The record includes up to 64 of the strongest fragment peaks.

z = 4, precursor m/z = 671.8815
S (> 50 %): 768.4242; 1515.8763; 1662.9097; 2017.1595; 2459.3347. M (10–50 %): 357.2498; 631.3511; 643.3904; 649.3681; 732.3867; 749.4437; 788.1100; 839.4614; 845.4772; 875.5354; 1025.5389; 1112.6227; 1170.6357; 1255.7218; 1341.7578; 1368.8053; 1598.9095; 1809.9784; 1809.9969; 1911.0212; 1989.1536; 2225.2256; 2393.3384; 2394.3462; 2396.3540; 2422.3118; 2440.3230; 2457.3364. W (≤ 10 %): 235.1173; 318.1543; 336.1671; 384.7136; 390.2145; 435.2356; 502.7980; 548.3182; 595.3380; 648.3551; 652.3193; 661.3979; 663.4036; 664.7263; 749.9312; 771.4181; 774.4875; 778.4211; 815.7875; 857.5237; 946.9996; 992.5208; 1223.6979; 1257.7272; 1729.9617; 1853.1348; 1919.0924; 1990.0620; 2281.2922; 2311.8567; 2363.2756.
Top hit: LIPHTVLTFM(+15.99)FLEQLRKHFGIK
Probability correct: 90%
Not ruled out: n/a
Elemental formula: C128H202N32O29S
Theoretical neutral mass: 2683.5036 Da
Precursor mass error: -2.5 ppm
Backbone bonds with an ion: 8 of 21
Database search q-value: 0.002
Protein's organism: Mus musculus
Observed mass: 2683.497 Da
Order taken from the database: L1-H4, T5-V6, E13-K22
Matched peaks: 318.1543 -> PHT-H2O internal, 336.1671 -> PHT internal, 435.2356 -> PHTV internal, 502.7980 -> b9-H2O++, 548.3182 -> PHTVL internal, 643.3904 -> b6-H2O+, 649.3681 -> PHTVLT internal, 661.3979 -> b6+, 749.4437 -> y12-H2O++, 749.9312 -> y12-NH3++, 774.4875 -> b7+, 857.5237 -> b8-H2O+, 875.5354 -> b8+, 1112.6227 -> y18++, 1255.7218 -> y10+, 1368.8053 -> y11+, 1515.8763 -> y12+, 1598.9095 -> y13-CH4SO+, 1662.9097 -> y13+, 1809.9784 -> y14+, 1911.0212 -> y15+, 2394.3462 -> y20-CH4SO+, 2440.3230 -> y20-H2O+

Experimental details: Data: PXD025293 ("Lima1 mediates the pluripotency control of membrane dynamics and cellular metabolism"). The material is from Mus musculus. Conditions of this sample: treatment: proximity-dependent biotinylation of Lima1 interactors; extract: anti-biotin antibody enrichment of biotinylated peptides. Proteolysis: trypsin. Source instrument: timsTOF Pro. Fragment m/z values are singly charged equivalents where a charge could be assigned, and as recorded otherwise.